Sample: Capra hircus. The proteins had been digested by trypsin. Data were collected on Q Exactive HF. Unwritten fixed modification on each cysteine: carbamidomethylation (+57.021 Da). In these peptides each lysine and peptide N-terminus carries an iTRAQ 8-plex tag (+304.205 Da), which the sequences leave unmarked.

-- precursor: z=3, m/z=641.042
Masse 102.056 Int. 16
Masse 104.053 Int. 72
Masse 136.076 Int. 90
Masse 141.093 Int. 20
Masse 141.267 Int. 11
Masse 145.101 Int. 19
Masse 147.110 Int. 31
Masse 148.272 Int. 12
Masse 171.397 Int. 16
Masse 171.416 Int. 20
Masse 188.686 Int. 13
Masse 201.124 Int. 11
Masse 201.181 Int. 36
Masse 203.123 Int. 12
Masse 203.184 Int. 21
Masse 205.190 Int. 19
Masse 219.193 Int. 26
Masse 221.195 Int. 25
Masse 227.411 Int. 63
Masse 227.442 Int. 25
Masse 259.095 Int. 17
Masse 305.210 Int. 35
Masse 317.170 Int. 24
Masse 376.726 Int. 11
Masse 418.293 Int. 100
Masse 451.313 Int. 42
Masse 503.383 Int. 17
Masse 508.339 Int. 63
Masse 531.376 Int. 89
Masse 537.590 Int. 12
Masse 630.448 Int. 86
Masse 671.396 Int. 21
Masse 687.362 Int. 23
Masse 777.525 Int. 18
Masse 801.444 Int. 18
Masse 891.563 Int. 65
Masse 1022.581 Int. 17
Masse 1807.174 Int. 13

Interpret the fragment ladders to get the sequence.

Taking the precursor at m/z 641.042 with its charge of 3+, we get a neutral mass of 1920.104 Da.

Reading from the C-terminal end, the y series starts at water plus a proton (19.018):
y1 451.313: +432.295 = K(+304.21)
y2 508.339: +57.026 = G
y3 671.396: +163.057 = Y
Delta mass, final y ion to intact peptide (MH+): 1249.72 = residues not identified by this step

With a proton (1.007) as the starting point, the b ladder from the N-terminus reads:
b1 418.293: +417.286 = L/I with the terminal +304.21
b2 531.376: +113.083 = L/I
b3 630.448: +99.072 = V
b4 777.525: +147.077 = F
b? 891.563: +114.038 = a gap consistent with N, or G + G

The complement of y 671.396 lies 359.16 from b 891.563: residues not identified by this step

Reading, N- to C-terminus: LLVF<114.038><359.16>YGK (unresolved stretches are given as masses). L = Leu or Ile.

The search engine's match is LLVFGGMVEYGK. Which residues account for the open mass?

- GG: calculated 114.043, observed 114.038
- MVE: calculated 359.151, observed 359.16
The whole peptide comes to 1920.100 Da, against 1920.104 measured.

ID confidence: 99%
What each peak is: [(104.053, "M immonium"), (136.076, "Y immonium"), (305.210, "cleaved tag"), (418.293, "b1"), (451.313, "y1"), (503.383, "a2"), (508.339, "y2"), (531.376, "b2"), (630.448, "b3"), (671.396, "y3"), (687.362, "y10-NH3^2+"), (777.525, "b4"), (891.563, "b6"), (1022.581, "b7")]